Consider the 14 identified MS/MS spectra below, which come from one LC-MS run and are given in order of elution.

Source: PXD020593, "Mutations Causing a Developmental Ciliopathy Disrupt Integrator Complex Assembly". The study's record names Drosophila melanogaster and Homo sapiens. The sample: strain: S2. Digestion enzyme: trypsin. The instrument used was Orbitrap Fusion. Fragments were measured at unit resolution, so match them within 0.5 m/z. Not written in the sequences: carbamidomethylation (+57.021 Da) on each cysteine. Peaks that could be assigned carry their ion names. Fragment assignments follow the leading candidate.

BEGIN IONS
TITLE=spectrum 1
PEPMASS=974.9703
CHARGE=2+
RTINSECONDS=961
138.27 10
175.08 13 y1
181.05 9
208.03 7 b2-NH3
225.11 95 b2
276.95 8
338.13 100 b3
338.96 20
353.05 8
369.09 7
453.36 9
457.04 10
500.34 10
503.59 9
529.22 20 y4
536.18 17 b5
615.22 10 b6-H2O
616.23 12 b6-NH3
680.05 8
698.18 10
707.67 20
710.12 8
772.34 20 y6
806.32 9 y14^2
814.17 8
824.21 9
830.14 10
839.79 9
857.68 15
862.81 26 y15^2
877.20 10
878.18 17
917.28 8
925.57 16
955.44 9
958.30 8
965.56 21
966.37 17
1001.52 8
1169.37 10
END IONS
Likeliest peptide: SHLPTPTNTLDNEPQER (good)
Elemental formula: C81H129N25O31
Matched intensity: 51%
Neutral mass: 1947.926 Da
Order taken from the database: S1-H2, P4-T5, P6-D11, N12-E13, P14-E16

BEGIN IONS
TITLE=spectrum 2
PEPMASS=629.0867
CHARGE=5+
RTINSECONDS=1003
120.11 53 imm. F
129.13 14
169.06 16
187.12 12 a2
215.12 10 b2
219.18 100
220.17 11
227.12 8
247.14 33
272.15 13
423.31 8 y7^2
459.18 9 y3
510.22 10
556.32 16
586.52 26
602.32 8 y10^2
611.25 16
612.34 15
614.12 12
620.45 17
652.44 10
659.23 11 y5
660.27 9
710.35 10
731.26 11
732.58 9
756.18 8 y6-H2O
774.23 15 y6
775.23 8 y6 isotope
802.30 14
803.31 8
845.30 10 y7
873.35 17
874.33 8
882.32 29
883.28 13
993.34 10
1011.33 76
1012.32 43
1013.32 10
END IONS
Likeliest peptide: VDPAEEKPQWKEPESSTDNEADAEHFR (good)
Elemental formula: C134H197N37O51
Matched intensity: 21%
Neutral mass: 3140.397 Da
Order taken from the database: V1-D2, P3-T17, D18-E20, A23-E24, H25-R27

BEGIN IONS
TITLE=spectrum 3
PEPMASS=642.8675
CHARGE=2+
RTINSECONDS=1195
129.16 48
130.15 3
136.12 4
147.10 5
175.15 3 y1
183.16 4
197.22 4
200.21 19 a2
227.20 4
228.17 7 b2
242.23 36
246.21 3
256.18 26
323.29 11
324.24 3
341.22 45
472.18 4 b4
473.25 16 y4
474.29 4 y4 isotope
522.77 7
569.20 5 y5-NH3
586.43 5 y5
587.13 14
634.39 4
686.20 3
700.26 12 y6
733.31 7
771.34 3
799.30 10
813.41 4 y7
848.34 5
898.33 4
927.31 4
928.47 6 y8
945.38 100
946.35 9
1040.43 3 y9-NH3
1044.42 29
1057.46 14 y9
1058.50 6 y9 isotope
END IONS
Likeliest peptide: NIEDLNIGLKR (firm)
Elemental formula: C55H97N17O18
Matched intensity: 22%
Neutral mass: 1283.720 Da
Order taken from the database: N1-I2, G8-K10

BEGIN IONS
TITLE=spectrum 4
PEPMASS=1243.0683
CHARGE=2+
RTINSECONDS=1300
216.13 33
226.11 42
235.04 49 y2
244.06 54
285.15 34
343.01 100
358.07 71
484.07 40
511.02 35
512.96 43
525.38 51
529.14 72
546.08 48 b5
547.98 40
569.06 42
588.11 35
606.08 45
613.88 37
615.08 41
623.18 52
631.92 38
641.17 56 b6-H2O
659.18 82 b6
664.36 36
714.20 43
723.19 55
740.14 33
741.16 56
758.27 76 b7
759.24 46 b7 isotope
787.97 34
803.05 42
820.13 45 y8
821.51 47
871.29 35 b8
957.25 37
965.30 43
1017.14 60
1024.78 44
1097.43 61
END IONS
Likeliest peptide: TSQNDLVLQSSNKYSGLDNEGSE (good)
Elemental formula: C101H161N29O44
Matched intensity: 23%
Neutral mass: 2484.122 Da
Order taken from the database: T1-D5, Q9-S15, G16-G21, S22-E23

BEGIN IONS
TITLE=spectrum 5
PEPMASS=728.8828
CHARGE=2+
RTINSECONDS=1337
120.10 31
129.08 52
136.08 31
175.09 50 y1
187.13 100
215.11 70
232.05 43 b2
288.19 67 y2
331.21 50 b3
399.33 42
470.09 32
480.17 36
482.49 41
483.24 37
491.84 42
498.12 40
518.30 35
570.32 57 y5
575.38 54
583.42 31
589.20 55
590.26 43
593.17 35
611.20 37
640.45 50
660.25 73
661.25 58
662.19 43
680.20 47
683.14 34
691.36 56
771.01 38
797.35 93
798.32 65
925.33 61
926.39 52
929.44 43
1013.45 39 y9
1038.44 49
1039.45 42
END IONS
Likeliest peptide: ACVLNSELPANIR (firm)
Elemental formula: C61H105N19O20S
Matched intensity: 16%
Neutral mass: 1455.751 Da
Order taken from the database: A1-C2, N5-L8, P9-N11

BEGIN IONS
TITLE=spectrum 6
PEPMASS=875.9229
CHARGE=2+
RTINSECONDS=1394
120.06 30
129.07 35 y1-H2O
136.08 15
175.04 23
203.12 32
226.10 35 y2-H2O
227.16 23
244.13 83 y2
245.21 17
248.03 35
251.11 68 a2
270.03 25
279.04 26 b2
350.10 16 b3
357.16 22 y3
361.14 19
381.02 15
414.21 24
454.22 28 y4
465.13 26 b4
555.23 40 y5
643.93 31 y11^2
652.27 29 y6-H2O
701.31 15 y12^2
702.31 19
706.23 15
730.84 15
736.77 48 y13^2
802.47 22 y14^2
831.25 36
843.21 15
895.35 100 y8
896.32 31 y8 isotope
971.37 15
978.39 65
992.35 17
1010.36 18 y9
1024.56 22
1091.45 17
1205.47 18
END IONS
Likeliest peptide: FMADFEDPKDTPLPK (firm)
Elemental formula: C80H119N17O25S
Matched intensity: 57%
Neutral mass: 1749.831 Da
Order taken from the database: F5-E6, P8-D10, P14-K15

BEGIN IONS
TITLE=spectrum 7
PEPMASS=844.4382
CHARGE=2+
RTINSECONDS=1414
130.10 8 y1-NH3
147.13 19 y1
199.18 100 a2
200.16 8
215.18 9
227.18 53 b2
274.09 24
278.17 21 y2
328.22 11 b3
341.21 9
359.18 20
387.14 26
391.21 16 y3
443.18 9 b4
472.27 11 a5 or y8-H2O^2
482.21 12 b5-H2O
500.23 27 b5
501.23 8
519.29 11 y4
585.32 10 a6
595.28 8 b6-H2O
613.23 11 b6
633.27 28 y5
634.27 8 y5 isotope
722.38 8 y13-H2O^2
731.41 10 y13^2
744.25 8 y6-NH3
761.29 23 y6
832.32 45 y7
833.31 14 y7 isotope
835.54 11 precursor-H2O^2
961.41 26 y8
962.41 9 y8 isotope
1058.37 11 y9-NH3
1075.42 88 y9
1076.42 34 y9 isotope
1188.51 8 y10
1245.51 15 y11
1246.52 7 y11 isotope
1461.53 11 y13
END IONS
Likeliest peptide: IITDGINEAQNQLMK (firm)
Elemental formula: C71H122N20O25S
Matched intensity: 87%
Neutral mass: 1686.862 Da
Order taken from the database: none

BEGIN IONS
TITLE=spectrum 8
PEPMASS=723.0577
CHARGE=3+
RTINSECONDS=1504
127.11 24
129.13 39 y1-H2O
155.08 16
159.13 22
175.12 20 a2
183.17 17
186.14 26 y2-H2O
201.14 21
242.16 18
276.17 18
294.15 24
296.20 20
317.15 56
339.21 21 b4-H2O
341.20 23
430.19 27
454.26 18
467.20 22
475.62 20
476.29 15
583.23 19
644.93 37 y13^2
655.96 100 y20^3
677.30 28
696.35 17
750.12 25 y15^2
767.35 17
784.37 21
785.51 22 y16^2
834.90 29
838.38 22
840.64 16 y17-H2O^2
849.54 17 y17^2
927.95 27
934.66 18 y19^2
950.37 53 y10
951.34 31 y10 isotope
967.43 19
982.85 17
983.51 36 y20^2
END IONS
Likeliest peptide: AMPGIQAPIPLKPAEGSSFAGK (good)
Elemental formula: C98H159N25O28S
Matched intensity: 45%
Neutral mass: 2166.151 Da
Order taken from the database: A1-M2, G4-I5, P8-I9, P10-K12, P13-K22

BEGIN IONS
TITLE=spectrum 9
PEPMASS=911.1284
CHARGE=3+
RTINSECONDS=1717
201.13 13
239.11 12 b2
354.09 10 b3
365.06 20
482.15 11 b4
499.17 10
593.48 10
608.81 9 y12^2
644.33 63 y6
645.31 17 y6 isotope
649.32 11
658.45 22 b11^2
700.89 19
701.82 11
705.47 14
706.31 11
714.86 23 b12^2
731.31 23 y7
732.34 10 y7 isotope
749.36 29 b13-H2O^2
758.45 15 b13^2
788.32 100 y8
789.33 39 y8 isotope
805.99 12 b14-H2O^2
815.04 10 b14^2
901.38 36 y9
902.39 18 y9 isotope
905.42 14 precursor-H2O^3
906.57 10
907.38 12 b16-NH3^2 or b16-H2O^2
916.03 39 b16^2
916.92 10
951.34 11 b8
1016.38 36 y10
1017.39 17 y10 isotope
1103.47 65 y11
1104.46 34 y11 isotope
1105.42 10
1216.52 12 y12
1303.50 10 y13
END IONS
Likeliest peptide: HTDQKIEVCGFLSLSDIGSPATLSR (firm)
Elemental formula: C117H191N33O40S
Matched intensity: 83%
Neutral mass: 2730.363 Da
Order taken from the database: H1-T2, K5-V8, C9-F11, P20-R25

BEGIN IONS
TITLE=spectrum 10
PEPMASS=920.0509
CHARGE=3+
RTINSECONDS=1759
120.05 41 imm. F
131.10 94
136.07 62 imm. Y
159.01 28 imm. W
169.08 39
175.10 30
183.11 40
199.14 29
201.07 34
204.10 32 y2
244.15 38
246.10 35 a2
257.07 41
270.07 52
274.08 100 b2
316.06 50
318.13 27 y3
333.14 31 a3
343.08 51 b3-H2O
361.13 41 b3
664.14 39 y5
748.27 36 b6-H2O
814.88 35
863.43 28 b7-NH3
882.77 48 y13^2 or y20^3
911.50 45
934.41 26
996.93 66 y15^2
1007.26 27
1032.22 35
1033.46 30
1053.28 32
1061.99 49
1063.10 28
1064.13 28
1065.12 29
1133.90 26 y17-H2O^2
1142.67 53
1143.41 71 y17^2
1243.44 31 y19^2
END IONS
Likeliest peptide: LCSLYENDCIFDKFECCWNGK (good)
Elemental formula: C119H172N30O38S4
Matched intensity: 48%
Neutral mass: 2757.131 Da
Order taken from the database: L1-C2, Y5-E6, N7-C16, C17-W18, G20-K21

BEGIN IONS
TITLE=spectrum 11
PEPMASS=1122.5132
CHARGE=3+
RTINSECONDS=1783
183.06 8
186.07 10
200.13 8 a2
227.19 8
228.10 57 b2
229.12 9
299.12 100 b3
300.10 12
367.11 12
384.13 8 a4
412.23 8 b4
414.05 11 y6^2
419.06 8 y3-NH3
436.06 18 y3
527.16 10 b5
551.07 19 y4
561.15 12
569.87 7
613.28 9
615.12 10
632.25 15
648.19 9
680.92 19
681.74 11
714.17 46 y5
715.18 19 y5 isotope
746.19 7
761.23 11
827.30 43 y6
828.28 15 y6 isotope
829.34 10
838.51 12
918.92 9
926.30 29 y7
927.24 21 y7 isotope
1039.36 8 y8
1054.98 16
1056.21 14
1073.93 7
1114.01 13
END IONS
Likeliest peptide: INAIDFAPNGEHLISCSEDDQIVIYDCEK (good)
Elemental formula: C144H221N37O52S2
Matched intensity: 63%
Neutral mass: 3364.518 Da
Order taken from the database: I1-N2, F6-Q21, C27-K29

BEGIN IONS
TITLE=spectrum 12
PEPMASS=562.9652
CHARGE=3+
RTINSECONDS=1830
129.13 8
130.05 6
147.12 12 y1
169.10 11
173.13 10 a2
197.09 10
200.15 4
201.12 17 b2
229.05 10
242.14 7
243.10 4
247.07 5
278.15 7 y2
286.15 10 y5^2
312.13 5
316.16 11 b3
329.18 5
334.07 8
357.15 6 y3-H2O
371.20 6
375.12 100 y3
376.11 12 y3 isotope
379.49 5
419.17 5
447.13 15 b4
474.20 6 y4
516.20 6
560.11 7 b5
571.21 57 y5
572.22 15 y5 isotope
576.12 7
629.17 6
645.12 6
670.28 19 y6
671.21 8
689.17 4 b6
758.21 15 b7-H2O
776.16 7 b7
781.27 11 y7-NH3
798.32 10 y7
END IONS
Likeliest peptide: ISDMIESLQVPVPMK (firm)
Elemental formula: C74H127N17O23S2
Matched intensity: 73%
Neutral mass: 1685.874 Da
Order taken from the database: I1-S2

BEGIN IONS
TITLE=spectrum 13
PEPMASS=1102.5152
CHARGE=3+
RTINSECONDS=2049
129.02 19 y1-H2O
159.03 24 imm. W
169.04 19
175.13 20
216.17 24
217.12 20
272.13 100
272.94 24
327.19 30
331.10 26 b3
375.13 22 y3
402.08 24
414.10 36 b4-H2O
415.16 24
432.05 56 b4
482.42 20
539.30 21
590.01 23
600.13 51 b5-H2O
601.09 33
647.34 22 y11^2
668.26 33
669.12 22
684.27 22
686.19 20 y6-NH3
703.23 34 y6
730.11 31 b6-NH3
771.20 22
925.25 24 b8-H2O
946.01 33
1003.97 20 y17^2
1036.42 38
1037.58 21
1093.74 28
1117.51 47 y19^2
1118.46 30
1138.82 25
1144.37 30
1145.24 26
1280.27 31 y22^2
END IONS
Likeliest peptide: SENTWEPVENLDCPDLIANFEESLKNNK (good)
Elemental formula: C142H217N37O52S
Matched intensity: 39%
Neutral mass: 3304.524 Da
Order taken from the database: S1-N3, W5-E6, P7-E9, N10-L11, D12-I17, A18-E22, S23-K25, N26-K28

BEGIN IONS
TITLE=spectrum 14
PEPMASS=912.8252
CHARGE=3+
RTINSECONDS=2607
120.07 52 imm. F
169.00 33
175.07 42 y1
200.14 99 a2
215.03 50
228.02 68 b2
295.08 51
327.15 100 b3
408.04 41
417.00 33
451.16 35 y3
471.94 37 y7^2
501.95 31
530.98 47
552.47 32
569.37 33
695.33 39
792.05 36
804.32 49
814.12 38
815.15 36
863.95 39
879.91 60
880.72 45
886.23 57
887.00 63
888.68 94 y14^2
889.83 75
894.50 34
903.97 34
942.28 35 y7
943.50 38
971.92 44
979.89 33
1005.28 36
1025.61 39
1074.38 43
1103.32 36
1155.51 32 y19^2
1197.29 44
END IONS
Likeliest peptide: NLVTDTTSEPYFLSILQHLLYIR (good)
Elemental formula: C127H198N30O37
Matched intensity: 32%
Neutral mass: 2735.454 Da
Order taken from the database: N1-L2, D5-E9, P10-L16, Q17-L20, Y21-I22